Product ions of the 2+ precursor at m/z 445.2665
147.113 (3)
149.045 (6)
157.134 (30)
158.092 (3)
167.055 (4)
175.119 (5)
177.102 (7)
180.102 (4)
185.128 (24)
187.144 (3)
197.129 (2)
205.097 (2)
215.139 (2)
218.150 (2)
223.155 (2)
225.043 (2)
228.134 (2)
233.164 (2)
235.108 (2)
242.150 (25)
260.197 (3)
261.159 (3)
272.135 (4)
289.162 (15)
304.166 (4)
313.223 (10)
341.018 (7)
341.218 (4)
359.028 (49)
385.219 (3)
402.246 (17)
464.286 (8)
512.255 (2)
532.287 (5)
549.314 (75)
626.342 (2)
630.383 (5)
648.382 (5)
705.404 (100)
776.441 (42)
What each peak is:
y1 175.119
y3 289.162
y4 402.246
y5 549.314
y6 648.382
y7 705.404
y8 776.441
b2 185.128
b3 242.150
b4 341.218
y1-NH3 158.092
y3-NH3 272.135
y4-NH3 385.219
y5-NH3 532.287
a2 157.134
a4 313.223
internal-AGV 228.134
internal-FL-CO 233.164
internal-FL 261.159
internal-GVF 304.166
Candidates:
1. LAGVFLGGR (99%)
Modifications: none | Chemical formula: C41H68N12O10 | Theoretical neutral mass: 888.5181 Da | Share of listed intensity explained: 77% | Bonds covered: 7 of 8 | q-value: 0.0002 | From protein: Testis-expressed protein 30 (Tex30, Q3TUU5) | Taxon: Mus musculus | Neutral mass: 888.518 Da

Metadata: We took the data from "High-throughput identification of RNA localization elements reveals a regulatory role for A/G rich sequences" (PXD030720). Material from Mus musculus was analysed. Sample conditions: material: RNA pull-down eluate from differentiated neuronal cell lysate; extract: desthiobiotinylated RNA affinity purification. Cleaved with trypsin. MS instrument: Q Exactive HF. Charge deconvolution was applied to those fragments whose charge was readable.